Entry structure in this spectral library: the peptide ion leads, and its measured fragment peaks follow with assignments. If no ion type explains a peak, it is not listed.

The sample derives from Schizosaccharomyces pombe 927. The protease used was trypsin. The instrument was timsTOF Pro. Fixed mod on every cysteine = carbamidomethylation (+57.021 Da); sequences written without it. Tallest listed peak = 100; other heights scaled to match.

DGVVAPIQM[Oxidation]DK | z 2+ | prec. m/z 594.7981
(272.124 16) b3, (371.192 8) b4, (389.188 2) int. IQM[Oxidation], (409.178 5) y3,
(473.236 5) y4-CH4SO, (520.206 11) y4-NH3, (537.239 15) y4, (586.297 2) prec-NH3++,
(586.323 7) y5-CH4SO, (650.315 12) y5, (683.370 55) y6-CH4SO, (729.363 4) y6-H2O,
(747.371 100) y6, (754.408 42) y7-CH4SO, (800.390 4) y7-H2O, (818.407 54) y7,
(853.483 3) y8-CH4SO, (917.480 24) y8, (1016.546 3) y9
Confidence: 99%

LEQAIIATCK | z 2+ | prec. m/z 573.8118
(243.130 13) b2, (307.141 27) y2, (371.193 31) b3, (408.192 46) y3,
(452.755 28) y8++, (461.213 17) y4-H2O, (479.227 100) y4, (592.316 53) y5,
(776.433 65) y7, (904.490 32) y8
Confidence: 99%